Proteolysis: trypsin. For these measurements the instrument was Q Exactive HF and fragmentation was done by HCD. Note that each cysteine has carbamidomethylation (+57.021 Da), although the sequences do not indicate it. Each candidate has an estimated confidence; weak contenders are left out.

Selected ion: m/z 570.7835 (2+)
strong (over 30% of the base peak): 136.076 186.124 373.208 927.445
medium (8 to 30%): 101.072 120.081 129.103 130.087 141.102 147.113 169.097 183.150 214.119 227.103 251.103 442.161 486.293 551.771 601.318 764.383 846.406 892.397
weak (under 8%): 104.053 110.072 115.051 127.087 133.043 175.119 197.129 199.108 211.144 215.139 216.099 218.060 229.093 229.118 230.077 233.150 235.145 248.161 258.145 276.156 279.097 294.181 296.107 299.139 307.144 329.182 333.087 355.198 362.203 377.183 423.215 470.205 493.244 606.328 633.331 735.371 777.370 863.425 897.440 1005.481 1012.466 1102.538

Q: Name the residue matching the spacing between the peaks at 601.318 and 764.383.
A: The step is 163.065; tyrosine (Y) has residue mass 163.063 and matches it.

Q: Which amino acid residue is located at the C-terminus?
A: K (lysine).

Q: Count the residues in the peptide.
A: Peptide length = 9 residues.

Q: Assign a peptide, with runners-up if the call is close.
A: NVYYDLPEK (prob. 99%)

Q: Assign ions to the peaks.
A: [(186.124, "a2"), (373.208, "y3"), (136.076, "imm(Y)"), (927.445, "y7"), (251.103, "internal-YD-CO"), (129.103, "y1-H2O"), (214.119, "b2"), (147.113, "y1"), (442.161, "internal-YYD"), (764.383, "y6"), (486.293, "y4"), (227.103, "internal-PE"), (130.087, "y1-NH3"), (601.318, "y5"), (183.150, "internal-LP-CO"), (355.198, "y3-H2O"), (276.156, "y2"), (199.108, "internal-PE-CO"), (279.097, "internal-YD"), (377.183, "b3"), (211.144, "internal-LP"), (229.118, "internal-DL"), (258.145, "y2-H2O")]